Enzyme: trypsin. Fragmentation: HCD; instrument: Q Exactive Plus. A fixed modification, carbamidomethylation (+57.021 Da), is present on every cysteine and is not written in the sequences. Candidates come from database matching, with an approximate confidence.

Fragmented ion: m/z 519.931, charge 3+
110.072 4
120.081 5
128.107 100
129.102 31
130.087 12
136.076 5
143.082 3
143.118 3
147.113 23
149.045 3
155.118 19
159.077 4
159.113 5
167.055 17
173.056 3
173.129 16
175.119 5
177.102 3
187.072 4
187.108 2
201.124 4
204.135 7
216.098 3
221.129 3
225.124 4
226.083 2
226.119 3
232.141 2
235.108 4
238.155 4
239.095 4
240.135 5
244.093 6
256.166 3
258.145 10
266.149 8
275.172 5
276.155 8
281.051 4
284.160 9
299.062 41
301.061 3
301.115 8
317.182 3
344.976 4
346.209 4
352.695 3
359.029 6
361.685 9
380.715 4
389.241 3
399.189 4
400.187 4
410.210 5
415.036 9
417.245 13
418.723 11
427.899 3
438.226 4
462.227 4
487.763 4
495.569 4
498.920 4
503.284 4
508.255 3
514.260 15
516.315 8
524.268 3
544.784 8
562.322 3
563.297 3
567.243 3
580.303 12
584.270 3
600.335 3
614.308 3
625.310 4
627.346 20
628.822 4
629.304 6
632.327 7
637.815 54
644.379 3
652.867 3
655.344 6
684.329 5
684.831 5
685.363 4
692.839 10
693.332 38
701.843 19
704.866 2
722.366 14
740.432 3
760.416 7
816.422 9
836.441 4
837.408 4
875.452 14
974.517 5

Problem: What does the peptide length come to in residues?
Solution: Its length is 13 residues.

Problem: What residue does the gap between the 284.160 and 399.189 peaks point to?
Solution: gap=115.029; residue=aspartate (D); residue mass=115.027

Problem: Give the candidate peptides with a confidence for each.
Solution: {"[Acetyl]-LQDANVDKENIEK": 0.85}

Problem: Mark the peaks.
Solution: 128.11 (a1), 129.10 (y1-H2O), 130.09 (y1-NH3), 147.11 (y1), 159.08 (internal-DA-CO), 187.07 (internal-DA), 216.10 (internal-QD-CO), 244.09 (internal-QD), 256.17 (a2), 258.15 (y2-H2O), 266.15 (b2-H2O), 276.16 (y2), 284.16 (b2), 301.12 (internal-DAN), 380.72 (y6++), 389.24 (y3), 399.19 (b3), 400.19 (internal-DANV), 438.23 (y7++), 487.76 (y8++), 503.28 (y4), 514.26 (p-NH3+++), 544.78 (y9++), 567.24 (b5-NH3), 580.30 (y10++), 584.27 (b5), 629.30 (y11-NH3++), 632.33 (y5), 637.82 (y11++), 692.84 (y12-H2O++), 693.33 (y12-NH3++), 701.84 (y12++), 760.42 (y6), 875.45 (y7), 974.52 (y8)